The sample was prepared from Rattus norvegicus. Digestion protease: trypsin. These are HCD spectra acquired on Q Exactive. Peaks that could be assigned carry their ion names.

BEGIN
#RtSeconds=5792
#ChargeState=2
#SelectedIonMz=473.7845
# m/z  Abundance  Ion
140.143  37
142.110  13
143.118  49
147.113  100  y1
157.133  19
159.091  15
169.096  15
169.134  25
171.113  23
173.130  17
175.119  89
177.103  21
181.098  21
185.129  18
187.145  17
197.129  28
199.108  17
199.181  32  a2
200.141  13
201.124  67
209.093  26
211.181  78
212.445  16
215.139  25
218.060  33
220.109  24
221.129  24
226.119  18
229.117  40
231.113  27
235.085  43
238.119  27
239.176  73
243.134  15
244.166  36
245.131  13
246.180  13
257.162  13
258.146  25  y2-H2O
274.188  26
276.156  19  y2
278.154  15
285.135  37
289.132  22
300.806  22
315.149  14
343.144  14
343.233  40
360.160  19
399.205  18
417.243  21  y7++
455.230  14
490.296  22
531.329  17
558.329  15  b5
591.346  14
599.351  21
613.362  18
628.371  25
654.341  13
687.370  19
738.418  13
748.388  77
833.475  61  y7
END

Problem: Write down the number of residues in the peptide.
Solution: Residues: 8.

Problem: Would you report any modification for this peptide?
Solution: Yes, the peptide carries oxidation on M3.

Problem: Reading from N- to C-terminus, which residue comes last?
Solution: Lysine, symbol K.

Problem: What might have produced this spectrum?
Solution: LLM[Oxidation]ALLEK [highly likely, 95%]